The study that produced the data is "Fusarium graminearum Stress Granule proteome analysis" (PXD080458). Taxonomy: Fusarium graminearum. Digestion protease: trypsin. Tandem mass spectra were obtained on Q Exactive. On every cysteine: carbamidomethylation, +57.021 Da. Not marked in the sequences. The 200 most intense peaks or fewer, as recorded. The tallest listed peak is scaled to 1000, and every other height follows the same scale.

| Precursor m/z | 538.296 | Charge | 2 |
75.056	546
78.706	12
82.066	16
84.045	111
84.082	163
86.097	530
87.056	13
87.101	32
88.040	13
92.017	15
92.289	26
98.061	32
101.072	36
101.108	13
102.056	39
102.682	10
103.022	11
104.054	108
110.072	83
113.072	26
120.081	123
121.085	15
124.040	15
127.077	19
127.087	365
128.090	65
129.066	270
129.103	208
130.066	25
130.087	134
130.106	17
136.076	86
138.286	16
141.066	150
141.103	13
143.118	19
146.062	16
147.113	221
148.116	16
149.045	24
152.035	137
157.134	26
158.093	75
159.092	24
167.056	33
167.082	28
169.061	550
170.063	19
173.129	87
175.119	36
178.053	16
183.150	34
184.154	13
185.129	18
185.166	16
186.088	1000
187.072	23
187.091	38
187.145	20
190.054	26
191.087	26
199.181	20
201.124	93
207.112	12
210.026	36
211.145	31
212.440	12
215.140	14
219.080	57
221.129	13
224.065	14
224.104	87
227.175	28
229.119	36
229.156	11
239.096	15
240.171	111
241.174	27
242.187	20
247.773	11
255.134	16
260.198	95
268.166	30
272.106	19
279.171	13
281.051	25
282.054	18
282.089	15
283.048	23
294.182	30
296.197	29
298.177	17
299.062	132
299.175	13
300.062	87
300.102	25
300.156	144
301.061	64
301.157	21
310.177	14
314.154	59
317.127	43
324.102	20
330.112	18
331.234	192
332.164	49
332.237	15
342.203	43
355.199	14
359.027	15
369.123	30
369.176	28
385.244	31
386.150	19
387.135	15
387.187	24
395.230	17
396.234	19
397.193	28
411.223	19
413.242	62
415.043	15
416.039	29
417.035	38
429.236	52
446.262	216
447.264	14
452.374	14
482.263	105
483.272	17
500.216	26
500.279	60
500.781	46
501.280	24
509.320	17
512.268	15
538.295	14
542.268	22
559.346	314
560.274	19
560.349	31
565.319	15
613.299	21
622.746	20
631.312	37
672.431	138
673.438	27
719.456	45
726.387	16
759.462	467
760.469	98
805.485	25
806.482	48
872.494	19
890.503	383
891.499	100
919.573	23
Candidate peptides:
* GQMSILDALK (99%)
Modified residues: none
Backbone bonds with an ion: 8 of 9
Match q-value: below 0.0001
Organism: Gibberella zeae
Neutral mass: 1074.577 Da
Residues whose order the peaks leave open: G1-Q2
Marked peaks: 84.045 imm. Q-NH3, 84.082 imm. K-NH3, 86.097 imm. L/I, 87.101 imm. L/I iso1, 88.040 imm. D, 101.072 imm. Q, 101.108 imm. K, 104.054 imm. M, 129.103 y1-H2O, 130.087 y1-NH3, 130.106 y1-H2O iso1, 147.113 y1, 148.116 y1 iso1, 157.134 int AL-CO, 158.093 a2, 169.061 b2-NH3, 170.063 b2-NH3 iso1, 173.129 int SI-CO, 185.129 int AL, 186.088 b2, 187.072 int DA, 187.091 b2 iso1, 191.087 int MS-CO, 199.181 int IL-CO, 201.124 int SI, 219.080 int MS, 227.175 int IL, 229.119 int LD, 242.187 y2-H2O, 260.198 y2, 300.102 b3-NH3, 300.156 int LDA, 301.157 int LDA iso1, 314.154 int MSI-H2O, 317.127 b3, 331.234 y3, 332.164 int MSI, 332.237 y3 iso1, 342.203 int ILD, 386.150 b4-H2O, 387.135 b4-NH3, 413.242 int ILDA, 429.236 y4-NH3, 446.262 y4, 447.264 y4 iso1, 500.216 b5-NH3, 538.295 precursor++, 559.346 y5, 560.349 y5 iso1, 613.299 b6-NH3, 672.431 y6, 673.438 y6 iso1, 759.462 y7, 760.469 y7 iso1, 872.494 y8-H2O, 890.503 y8, 891.499 y8 iso1